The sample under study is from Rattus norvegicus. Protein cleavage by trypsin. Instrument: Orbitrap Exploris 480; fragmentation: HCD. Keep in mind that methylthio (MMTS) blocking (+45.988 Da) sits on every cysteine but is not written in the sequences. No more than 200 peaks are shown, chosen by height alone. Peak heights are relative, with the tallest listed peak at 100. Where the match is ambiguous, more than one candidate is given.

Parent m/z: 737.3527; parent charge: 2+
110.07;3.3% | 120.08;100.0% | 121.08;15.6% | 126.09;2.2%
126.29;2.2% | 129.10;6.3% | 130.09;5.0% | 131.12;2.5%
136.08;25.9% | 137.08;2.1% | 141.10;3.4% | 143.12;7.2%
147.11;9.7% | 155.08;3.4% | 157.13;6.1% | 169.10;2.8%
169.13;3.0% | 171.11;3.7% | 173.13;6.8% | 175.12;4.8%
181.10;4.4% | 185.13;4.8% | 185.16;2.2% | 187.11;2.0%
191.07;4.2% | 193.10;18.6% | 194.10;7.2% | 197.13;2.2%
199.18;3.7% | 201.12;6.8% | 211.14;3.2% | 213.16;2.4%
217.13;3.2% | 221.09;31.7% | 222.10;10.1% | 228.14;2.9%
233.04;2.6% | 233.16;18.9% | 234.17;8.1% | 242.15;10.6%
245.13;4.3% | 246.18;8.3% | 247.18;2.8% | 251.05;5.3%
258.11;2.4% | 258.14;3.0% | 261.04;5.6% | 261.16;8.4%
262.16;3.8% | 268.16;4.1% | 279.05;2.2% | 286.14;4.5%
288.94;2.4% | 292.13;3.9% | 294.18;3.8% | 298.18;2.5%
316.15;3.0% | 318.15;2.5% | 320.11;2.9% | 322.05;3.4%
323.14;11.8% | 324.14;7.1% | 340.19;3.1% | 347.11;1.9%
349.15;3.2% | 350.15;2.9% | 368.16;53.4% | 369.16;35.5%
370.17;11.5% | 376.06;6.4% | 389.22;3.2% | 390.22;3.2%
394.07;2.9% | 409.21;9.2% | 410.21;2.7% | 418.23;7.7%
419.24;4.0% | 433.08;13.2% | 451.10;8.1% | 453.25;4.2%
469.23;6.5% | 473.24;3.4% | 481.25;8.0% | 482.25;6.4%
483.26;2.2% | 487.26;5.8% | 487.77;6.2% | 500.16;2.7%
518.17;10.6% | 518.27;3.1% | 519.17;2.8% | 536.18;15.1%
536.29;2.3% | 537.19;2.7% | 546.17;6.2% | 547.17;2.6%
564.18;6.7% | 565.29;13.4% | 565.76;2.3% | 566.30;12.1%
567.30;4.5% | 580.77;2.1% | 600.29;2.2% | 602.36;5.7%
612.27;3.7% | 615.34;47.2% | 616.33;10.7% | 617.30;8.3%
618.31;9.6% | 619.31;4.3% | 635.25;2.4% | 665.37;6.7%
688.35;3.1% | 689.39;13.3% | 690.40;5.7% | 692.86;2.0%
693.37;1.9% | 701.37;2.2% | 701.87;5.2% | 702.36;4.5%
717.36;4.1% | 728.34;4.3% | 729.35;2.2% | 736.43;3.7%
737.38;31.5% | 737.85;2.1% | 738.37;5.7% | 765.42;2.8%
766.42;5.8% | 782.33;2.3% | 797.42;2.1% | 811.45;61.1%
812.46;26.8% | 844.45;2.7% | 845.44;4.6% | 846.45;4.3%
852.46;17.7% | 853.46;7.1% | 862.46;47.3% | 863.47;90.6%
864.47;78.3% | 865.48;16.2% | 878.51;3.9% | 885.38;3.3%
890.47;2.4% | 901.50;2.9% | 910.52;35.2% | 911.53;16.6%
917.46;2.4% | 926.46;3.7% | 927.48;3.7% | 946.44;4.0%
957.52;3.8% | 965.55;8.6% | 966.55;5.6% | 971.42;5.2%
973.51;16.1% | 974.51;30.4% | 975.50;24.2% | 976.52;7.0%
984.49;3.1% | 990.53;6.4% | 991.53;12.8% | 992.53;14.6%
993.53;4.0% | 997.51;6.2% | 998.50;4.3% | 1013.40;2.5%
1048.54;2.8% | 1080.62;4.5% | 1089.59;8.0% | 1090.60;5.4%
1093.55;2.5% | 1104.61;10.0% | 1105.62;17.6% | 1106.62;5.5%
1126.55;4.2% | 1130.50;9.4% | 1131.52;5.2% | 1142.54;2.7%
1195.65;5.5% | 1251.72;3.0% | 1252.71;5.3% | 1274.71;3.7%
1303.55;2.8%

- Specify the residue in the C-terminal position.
  Lysine (K).

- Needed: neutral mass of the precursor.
  Evaluating 2 × (m/z − 1.00728) gives 1472.691 Da.

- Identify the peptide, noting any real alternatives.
  * ECDGIVPVPLEEK - 99%

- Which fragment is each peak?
  - 811.45: y7
- 615.34: y5
- 910.52: y8
- 812.46: y7 13C
- 911.53: y8 13C
- 536.18: a5
- 433.08: b4-H2O
- 147.11: y1
- 451.10: b4
- 564.18: b5
- 376.06: b3-H2O
- 129.10: y1-H2O
- 546.17: b5-H2O
- 261.04: b2-H2O
- 1195.65: y11
- 251.05: a2
- 130.09: y1-NH3
- 1080.62: y10
- 728.34: prec-H2O++
- 258.14: y2-H2O
- 394.07: b3
- 537.19: a5 13C
- 547.17: b5-H2O 13C
- 279.05: b2
Another precursor seems to contribute: GYFIQPTVFGDVK/2 at m/z 735.89, with b2 221.09, y2 246.18, b3 368.16, y4 418.23, b4 481.25, y5 565.29, y8 862.46